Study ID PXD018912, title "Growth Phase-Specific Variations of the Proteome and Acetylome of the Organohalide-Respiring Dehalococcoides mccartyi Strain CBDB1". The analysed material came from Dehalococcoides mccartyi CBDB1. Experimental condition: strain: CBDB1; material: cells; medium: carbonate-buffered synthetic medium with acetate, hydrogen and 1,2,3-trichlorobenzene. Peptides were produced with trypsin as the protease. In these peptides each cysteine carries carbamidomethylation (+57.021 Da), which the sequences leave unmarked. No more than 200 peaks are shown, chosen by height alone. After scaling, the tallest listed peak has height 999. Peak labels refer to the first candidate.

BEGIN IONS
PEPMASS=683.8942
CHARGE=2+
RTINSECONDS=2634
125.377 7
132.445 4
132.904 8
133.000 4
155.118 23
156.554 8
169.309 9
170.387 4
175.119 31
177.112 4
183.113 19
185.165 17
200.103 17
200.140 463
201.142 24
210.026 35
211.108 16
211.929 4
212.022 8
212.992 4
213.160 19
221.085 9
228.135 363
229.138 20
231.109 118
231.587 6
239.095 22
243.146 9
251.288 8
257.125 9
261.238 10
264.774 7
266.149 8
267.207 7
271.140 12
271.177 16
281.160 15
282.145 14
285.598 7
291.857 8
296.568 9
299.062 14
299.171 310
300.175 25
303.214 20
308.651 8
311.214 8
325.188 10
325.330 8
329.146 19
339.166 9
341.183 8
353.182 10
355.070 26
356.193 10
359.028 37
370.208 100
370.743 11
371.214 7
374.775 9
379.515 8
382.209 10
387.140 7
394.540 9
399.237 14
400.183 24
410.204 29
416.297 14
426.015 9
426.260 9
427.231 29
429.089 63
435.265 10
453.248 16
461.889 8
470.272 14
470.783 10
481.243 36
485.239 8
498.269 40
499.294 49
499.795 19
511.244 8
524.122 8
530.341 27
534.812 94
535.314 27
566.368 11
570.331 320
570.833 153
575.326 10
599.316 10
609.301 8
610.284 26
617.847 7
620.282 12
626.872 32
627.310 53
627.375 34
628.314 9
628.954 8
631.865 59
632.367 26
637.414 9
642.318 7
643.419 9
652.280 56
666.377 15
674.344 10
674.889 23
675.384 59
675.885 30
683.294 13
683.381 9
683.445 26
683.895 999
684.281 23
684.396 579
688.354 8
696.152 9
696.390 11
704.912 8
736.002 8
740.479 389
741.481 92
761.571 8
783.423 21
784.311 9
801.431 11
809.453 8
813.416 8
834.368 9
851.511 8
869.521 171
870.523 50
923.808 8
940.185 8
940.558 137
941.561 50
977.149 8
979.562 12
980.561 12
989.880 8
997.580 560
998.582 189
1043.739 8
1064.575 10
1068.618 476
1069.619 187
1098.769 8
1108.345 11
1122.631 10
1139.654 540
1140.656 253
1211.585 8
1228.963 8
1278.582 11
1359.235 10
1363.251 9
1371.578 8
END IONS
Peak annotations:
175.119  y1
200.103  int. AAG
200.140  a2
201.142  a2 isotope
211.108  b2-17
228.135  b2
229.138  b2 isotope
271.140  int. AAGA
271.177  a3
281.160  b3-18
282.145  b3-17
299.171  b3
300.175  b3 isotope
303.214  y2
325.188  int. PIN
329.146  int. AGAE
353.182  b4-17
370.208  b4
370.743  y6^2
371.214  b4 isotope
399.237  a5
410.204  b5-17
416.297  y3
426.260  y7-18^2
427.231  b5
435.265  y7^2
470.272  a6
470.783  y8^2
481.243  b6-17
498.269  b6
499.294  y9^2
499.795  y9^2 isotope
530.341  y4
534.812  y10^2
535.314  y10^2 isotope
566.368  int. PINLK
570.331  y11^2
570.833  y11^2 isotope
599.316  a7
609.301  b7-18
610.284  b7-17
626.872  y12^2
627.310  b7
627.375  y12^2 isotope
628.314  b7 isotope
643.419  y5
674.889  p-18^2
675.384  p-17^2
675.885  p-17^2 isotope
683.895  p^2
684.396  p^2 isotope
740.479  y6
741.481  y6 isotope
851.511  y7-18
869.521  y7
870.523  y7 isotope
940.558  y8
941.561  y8 isotope
979.562  y9-18
980.561  y9-17
997.580  y9
998.582  y9 isotope
1064.575  b11
1068.618  y10
1069.619  y10 isotope
1122.631  y11-17
1139.654  y11
1140.656  y11 isotope
Candidate: NIAAGAEPINLKR (firm)
Chemical formula: C59H103N19O18 | Calculated mass: 1365.7728 Da | Precursor error: +0.7 ppm | Matched intensity: 86% | Backbone bonds with an ion: 12 of 12 | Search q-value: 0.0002 | Organism: Dehalococcoides mccartyi | Order taken from the database: none